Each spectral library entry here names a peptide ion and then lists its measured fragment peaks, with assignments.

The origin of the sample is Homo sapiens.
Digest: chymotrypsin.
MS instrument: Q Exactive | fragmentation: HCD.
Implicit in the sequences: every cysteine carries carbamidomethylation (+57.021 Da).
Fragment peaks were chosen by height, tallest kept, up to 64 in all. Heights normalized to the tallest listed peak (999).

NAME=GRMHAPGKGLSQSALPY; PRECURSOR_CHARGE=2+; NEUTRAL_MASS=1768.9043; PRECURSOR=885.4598
m/z;Height;assignment
129.102;27;
138.055;17;
197.103;20;b2-NH3
204.087;26;
211.144;18;internal-LP
214.130;36;b2
216.098;25;internal-SQ
279.134;764;y2
345.171;25;b3
392.218;79;y3
482.229;186;b4
487.251;19;
525.271;99;a5
553.266;663;b5
610.818;39;b12^2
638.853;18;
639.346;21;
645.331;27;b13-H2O^2
650.318;33;b6
654.335;59;b13^2
658.347;19;
666.849;19;
667.352;33;
668.376;18;
672.337;29;
675.856;100;
680.848;107;b14-H2O^2
689.854;386;b14^2
690.882;19;
707.337;29;b7
710.876;22;
714.880;18;
723.391;29;
723.888;49;
724.378;42;
728.386;25;
728.879;45;
732.398;322;
737.391;159;b15-H2O^2
746.395;999;b15^2
780.925;20;
794.920;67;b16^2
808.430;18;
826.441;86;
835.434;80;b8
842.472;28;
876.456;36;parent-H2O^2
911.532;21;
921.513;34;
939.525;322;
977.550;26;a10
1005.541;57;b10
1010.561;64;
1074.563;19;b11-H2O
1092.571;17;b11
1217.651;80;y12
1220.630;34;b12
1288.692;21;y13
1289.665;17;
1350.707;43;a14
1378.701;101;b14
1463.788;195;a15
1474.766;18;b15-NH3
1491.784;426;b15
$$$$
Assignment confidence: 99%

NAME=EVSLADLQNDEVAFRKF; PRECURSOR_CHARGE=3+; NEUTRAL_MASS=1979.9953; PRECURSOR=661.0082
m/z;Height;assignment
120.081;174;immonium F
129.102;176;
136.076;132;
156.101;42;
159.091;61;
166.086;79;y1
173.128;290;
183.113;357;
186.124;47;
188.070;134;
201.123;999;a2
205.097;116;
211.108;134;b2-H2O
229.118;207;b2
242.149;79;internal-LQ
249.160;114;
272.160;47;internal-SLA
279.170;41;
280.129;60;
294.181;50;y2
298.139;191;b3-H2O
300.154;100;internal-LAD
316.149;40;b3
352.165;95;
365.219;90;
383.227;95;
387.186;93;internal-SLAD
393.211;78;
411.224;92;b4-H2O
450.283;86;y3
482.261;63;b5-H2O
500.271;42;b5
503.307;44;internal-AFRK
530.225;65;
597.360;115;
618.313;69;y10-H2O^2
618.806;133;y10-NH3^2
627.313;81;y10^2
652.345;59;
653.338;40;
668.388;260;y5
683.857;228;y11^2
732.864;51;y12-NH3^2
741.372;277;y12^2
767.457;133;y6
768.365;41;
768.877;49;
776.891;412;y13^2
777.391;463;y13^2 13C
781.382;46;
803.401;45;
833.429;72;y14^2
833.930;87;y14^2 13C
876.948;290;y15^2
896.499;164;y7
960.476;42;
971.480;106;
1011.519;103;y8
1025.481;59;
1108.541;50;y9-NH3
1118.544;54;
1125.568;275;y9
1236.605;56;y10-NH3
1253.625;151;y10
$$$$
Assignment confidence: 99%

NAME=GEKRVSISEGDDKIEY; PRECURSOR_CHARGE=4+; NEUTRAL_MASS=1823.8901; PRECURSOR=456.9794
m/z;Height;assignment
120.081;94;
123.044;86;
129.102;555;
130.050;52;
133.060;56;
136.076;999;immonium Y
147.044;57;
159.076;121;a2
159.091;119;
165.055;629;
166.086;55;
173.129;120;
182.081;987;y1
187.071;52;b2
187.144;86;
188.071;140;
195.113;263;
205.097;85;
211.119;134;
215.139;71;internal-IE-CO
217.082;70;internal-SE
226.118;94;
228.146;133;
229.154;109;
243.133;68;internal-IE
244.129;96;internal-DK
247.107;101;
293.113;181;y2-H2O
329.186;53;b6^2
343.204;59;
362.727;63;
371.732;250;
385.730;94;b7^2
415.248;72;
420.240;86;b8-H2O^2
429.246;161;b8^2
471.267;52;b4
484.762;56;b9-H2O^2
493.768;106;b9^2
499.282;69;
499.594;58;
511.250;64;
513.273;59;b10-H2O^2
522.276;104;b10^2
529.261;63;
544.279;53;
548.616;70;b15^3
563.823;56;
570.780;58;b11-H2O^2
579.789;122;b11^2
628.294;92;y11^2
636.812;58;
637.304;252;b12^2
645.817;106;
657.366;87;b6
658.291;74;
667.333;83;y5
692.351;63;b13-H2O^2
701.351;87;b13^2
742.455;81;a7
756.865;60;
770.455;165;b7
857.489;60;b8
1273.605;72;b12
$$$$
Assignment confidence: 99%

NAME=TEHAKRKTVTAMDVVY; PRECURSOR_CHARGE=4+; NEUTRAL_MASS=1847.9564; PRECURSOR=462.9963
m/z;Height;assignment
120.081;226;
123.044;67;
129.102;96;
136.076;605;immonium Y
147.044;67;
150.058;27;
165.055;646;
166.086;57;
182.081;901;y1
187.108;26;
203.103;39;a2
229.155;209;
231.098;32;b2
263.121;30;
281.150;38;y2
368.156;82;b3
377.892;33;
378.228;36;
410.245;32;
413.724;43;
426.914;42;
439.191;35;b4
442.276;30;
448.786;38;
490.589;153;b13^3
491.756;86;
506.799;40;
511.256;31;
520.266;96;
526.304;43;b9^2
543.917;122;
555.326;33;
556.923;30;
562.821;31;
562.925;135;
566.337;48;
571.327;41;
576.830;28;b10^2
577.330;28;b10^2 13C
580.333;428;
602.803;28;
603.343;29;b11-H2O^2
606.336;44;
611.335;26;
612.346;125;b11^2
620.335;173;
639.870;31;
648.240;122;
655.867;31;
661.877;27;
669.865;135;
677.865;83;b12^2
705.386;26;
713.371;40;
719.394;39;
726.374;82;b13-H2O^2
729.389;46;
735.379;999;b13^2
762.398;33;
762.903;48;
770.915;79;
775.909;67;b14-H2O^2
784.914;381;b14^2
1102.607;31;
$$$$
Assignment confidence: 99%

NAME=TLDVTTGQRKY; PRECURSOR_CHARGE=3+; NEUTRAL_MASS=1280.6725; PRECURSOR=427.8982
m/z;Height;assignment
120.081;15;
127.086;15;
129.102;68;
132.102;32;
136.076;47;immonium Y
142.122;31;
143.118;59;
157.097;16;
165.055;14;
169.097;17;
169.133;27;
173.129;22;internal-VT-CO
175.108;30;internal-TT-CO
182.081;27;y1
183.113;15;internal-VT-H2O
185.092;24;internal-TT-H2O
187.108;441;internal-DV-CO
187.144;999;a2
197.128;44;b2-H2O
201.123;36;internal-VT
203.103;28;internal-TT
215.103;162;internal-DV
215.138;121;b2
229.118;42;internal-LD
272.133;21;
298.138;27;internal-DVT-H2O
310.175;16;y2
316.150;38;internal-DVT
326.181;25;y5^2
330.165;25;b3
334.713;26;
357.223;17;
367.700;16;y6-H2O^2
376.706;90;y6^2
385.219;24;
396.211;17;
399.186;27;
400.704;18;
418.225;31;y7-H2O^2
420.255;23;
434.241;22;
452.747;23;
458.754;16;
466.276;18;y3
467.759;19;y8-H2O^2
468.257;23;
470.282;23;internal-GQRK
476.764;110;y8^2
483.256;15;
516.265;24;
525.272;45;y9-H2O^2
534.277;323;y9^2
571.330;24;
590.820;58;y10^2
594.333;21;y4
634.329;19;y5-NH3
651.356;220;y5
672.377;39;
735.377;17;y6-NH3
752.404;250;y6
835.439;14;y7-H2O
836.426;24;y7-NH3
853.452;352;y7
952.514;21;y8
$$$$
Assignment confidence: 99%